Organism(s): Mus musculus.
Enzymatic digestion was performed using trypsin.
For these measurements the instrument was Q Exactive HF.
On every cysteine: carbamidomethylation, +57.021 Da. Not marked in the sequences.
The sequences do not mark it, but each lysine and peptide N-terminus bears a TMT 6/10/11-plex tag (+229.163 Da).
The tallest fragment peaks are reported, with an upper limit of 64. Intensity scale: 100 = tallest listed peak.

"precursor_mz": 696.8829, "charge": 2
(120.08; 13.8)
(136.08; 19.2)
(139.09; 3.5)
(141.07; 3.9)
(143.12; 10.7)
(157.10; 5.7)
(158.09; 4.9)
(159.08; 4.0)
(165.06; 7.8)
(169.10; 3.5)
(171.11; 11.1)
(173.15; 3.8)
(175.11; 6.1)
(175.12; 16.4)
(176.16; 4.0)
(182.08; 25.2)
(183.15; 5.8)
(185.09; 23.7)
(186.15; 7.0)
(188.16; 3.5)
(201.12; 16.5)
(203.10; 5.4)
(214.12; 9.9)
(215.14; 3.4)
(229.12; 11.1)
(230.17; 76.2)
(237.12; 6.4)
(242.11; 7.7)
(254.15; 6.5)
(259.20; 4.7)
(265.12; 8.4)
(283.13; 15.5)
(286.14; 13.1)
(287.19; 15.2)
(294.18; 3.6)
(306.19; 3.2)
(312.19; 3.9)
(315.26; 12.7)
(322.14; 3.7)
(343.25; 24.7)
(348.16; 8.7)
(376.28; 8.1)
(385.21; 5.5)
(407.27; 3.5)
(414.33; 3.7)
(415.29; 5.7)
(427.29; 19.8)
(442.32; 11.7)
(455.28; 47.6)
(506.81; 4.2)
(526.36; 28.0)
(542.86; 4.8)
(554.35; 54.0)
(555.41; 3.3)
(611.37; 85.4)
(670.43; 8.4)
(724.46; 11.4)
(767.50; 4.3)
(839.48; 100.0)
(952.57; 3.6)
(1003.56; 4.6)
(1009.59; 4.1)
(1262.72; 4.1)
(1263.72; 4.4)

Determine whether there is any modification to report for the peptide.
No.

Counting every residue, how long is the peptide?
12 residues in total.

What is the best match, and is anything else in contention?
GPAVGIDLGTTY
P(correct): 99%
Other candidates: none close

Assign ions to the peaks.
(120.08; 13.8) [none]
(136.08; 19.2) [Y immonium]
(139.09; 3.5) [none]
(141.07; 3.9) [int(GT-H2O)]
(143.12; 10.7) [int(AV-CO)]
(157.10; 5.7) [int(VG)]
(158.09; 4.9) [none]
(159.08; 4.0) [int(GT)]
(165.06; 7.8) [none]
(169.10; 3.5) [int(PA)]
(171.11; 11.1) [int(AV)]
(173.15; 3.8) [none]
(175.11; 6.1) [int(TT-CO)]
(175.12; 16.4) [none]
(176.16; 4.0) [none]
(182.08; 25.2) [y1]
(183.15; 5.8) [none]
(185.09; 23.7) [int(TT-H2O)]
(186.15; 7.0) [none]
(188.16; 3.5) [none]
(201.12; 16.5) [int(ID-CO)]
(203.10; 5.4) [int(TT)]
(214.12; 9.9) [none]
(215.14; 3.4) [none]
(229.12; 11.1) [int(ID)]
(230.17; 76.2) [intact tag]
(237.12; 6.4) [none]
(242.11; 7.7) [none]
(254.15; 6.5) [none]
(259.20; 4.7) [a1]
(265.12; 8.4) [y2-H2O]
(283.13; 15.5) [y2]
(286.14; 13.1) [int(GID)]
(287.19; 15.2) [b1]
(294.18; 3.6) [none]
(306.19; 3.2) [none]
(312.19; 3.9) [none]
(315.26; 12.7) [none]
(322.14; 3.7) [none]
(343.25; 24.7) [none]
(348.16; 8.7) [none]
(376.28; 8.1) [none]
(385.21; 5.5) [int(VGID)]
(407.27; 3.5) [none]
(414.33; 3.7) [none]
(415.29; 5.7) [none]
(427.29; 19.8) [a3]
(442.32; 11.7) [none]
(455.28; 47.6) [b3]
(506.81; 4.2) [none]
(526.36; 28.0) [a4]
(542.86; 4.8) [none]
(554.35; 54.0) [b4]
(555.41; 3.3) [none]
(611.37; 85.4) [b5]
(670.43; 8.4) [none]
(724.46; 11.4) [b6]
(767.50; 4.3) [none]
(839.48; 100.0) [b7]
(952.57; 3.6) [b8]
(1003.56; 4.6) [none]
(1009.59; 4.1) [b9]
(1262.72; 4.1) [none]
(1263.72; 4.4) [none]

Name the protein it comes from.
Heat shock cognate 71 kDa protein (Hspa8, P63017), residues 4 to 15.

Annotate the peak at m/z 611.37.
Assignment for m/z 611.37: b5, i.e. the first 5 residues (GPAVG), charge 1+.